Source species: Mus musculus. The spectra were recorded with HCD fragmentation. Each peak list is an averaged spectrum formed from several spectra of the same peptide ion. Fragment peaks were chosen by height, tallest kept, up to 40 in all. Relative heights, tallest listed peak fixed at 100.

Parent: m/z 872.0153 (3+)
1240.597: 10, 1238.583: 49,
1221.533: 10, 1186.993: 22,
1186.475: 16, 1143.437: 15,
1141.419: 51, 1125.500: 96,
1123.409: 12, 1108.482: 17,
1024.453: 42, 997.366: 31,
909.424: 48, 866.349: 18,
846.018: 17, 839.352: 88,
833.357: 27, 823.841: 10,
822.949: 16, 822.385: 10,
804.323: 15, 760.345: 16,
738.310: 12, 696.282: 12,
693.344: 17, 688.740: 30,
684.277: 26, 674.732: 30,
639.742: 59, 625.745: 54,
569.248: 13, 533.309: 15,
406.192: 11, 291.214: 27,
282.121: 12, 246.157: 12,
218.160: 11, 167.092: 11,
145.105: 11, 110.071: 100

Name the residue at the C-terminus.
Lysine [K].

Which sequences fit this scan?
1. [iTRAQ4plex]-TC[Carbamidomethyl]YDS[Phospho]EDSGHLTDSEC[Carbamidomethyl]NQK[iTRAQ4plex], probability 98%

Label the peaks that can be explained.
y1 +K[iTRAQ4plex] (291.214), y3 +NQ (533.309), y4 +C[Carbamidomethyl] (693.344), y5 +E (822.385), y6 +S (909.424), y7 +D (1024.453), y8 +T (1125.500), y9 +L (1238.583), y12 2+ +SGH (760.345), b1 +[iTRAQ4plex]-T (246.157), b2 +C[Carbamidomethyl] (406.192), b3 +Y (569.248), b4 +D (684.277), b10 2+ (688.740), y8-NH3 (1108.482), y9-NH3 (1221.533), b7-H3PO4 (997.366), b9-H3PO4 (1141.419), b10-H3PO4 2+ (639.742), b11-H3PO4 2+ (696.282), b13-H3PO4 2+ (804.323), a1 (218.160), precursor-H3PO4 3+ (839.352), precursor-NH3 3+ (866.349), SGH internal (282.121), Imm-H (110.071)

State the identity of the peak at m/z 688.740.
m/z 688.740 corresponds to b10 2+, i.e. the first 10 residues (TCYDSEDSGH), charge 2+.

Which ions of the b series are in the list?
b1, b2, b3, b4 and b10.

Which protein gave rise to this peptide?
Ubiquitin carboxyl-terminal hydrolase 54 (Usp54, Q8BL06), residues 374 to 392.

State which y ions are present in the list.
y1, y3, y4, y5, y6, y7, y8, y9 and y12.